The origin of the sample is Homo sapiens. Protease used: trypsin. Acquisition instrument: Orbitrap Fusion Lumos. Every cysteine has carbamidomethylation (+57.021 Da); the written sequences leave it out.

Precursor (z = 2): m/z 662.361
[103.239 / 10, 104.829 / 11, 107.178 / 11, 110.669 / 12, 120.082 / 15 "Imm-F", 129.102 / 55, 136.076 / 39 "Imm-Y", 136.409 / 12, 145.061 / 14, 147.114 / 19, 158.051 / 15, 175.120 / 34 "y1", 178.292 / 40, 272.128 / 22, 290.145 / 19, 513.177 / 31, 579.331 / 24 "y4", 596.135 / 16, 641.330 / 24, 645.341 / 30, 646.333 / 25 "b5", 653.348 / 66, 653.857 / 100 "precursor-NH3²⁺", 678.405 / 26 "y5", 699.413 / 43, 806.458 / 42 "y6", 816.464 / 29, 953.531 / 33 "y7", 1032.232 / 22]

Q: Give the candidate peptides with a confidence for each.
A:
* QNKFQVYQLR (confidence 0.99)

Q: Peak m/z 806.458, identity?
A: m/z 806.458 = y6; the last 6 residues (QVYQLR), charge 1+.

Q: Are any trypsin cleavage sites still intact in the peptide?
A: Number missed: 1, directly after K3.

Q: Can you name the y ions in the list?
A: y1, y4, y5, y6 and y7.

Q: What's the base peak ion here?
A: Assignment for m/z 653.857: precursor-NH3²⁺, i.e. the whole peptide after loss of ammonia.